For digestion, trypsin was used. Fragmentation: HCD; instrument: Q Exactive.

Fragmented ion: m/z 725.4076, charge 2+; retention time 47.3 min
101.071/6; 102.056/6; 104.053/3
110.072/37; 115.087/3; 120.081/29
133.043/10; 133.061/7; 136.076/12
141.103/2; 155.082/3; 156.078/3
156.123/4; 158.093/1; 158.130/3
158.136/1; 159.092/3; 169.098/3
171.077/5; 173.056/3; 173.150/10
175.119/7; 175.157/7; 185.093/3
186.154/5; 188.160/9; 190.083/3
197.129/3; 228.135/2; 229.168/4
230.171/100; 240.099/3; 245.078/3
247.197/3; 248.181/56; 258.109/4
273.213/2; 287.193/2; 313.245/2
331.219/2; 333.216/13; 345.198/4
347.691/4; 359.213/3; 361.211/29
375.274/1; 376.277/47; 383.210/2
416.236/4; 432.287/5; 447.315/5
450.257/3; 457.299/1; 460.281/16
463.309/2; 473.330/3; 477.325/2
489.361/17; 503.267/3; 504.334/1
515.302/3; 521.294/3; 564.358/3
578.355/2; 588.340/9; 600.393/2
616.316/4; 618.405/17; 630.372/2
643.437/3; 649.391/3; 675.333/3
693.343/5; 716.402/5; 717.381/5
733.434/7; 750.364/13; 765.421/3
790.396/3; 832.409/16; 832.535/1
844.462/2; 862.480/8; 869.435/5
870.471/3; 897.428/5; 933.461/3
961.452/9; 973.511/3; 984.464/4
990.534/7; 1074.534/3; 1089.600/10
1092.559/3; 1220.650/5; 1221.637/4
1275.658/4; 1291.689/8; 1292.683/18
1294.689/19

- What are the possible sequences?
  (+229.16)-MVQEDELK(+229.16) (99%)

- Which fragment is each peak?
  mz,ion
230.171,tag ion
376.277,y_1
361.211,b_1
489.361,y_2
618.405,y_3
832.409,b_5
460.281,b_2
333.216,a_1
1089.600,y_7
961.452,b_6
588.340,b_3
862.480,y_5
990.534,y_6
733.434,y_4
102.056,imm(E)
101.071,imm(Q)
717.381,b_4
432.287,a_2
716.402,parent-18^2+
933.461,a_6
1074.534,b_7
973.511,y_6-17
104.053,imm(M)
600.393,y_3-18
844.462,y_5-18

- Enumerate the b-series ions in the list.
  b1, b2, b3, b4, b5, b6 and b7.

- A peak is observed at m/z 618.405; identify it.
  The ion y_3 gives the peak at m/z 618.405; it corresponds to the last 3 residues (ELK), charge 1+.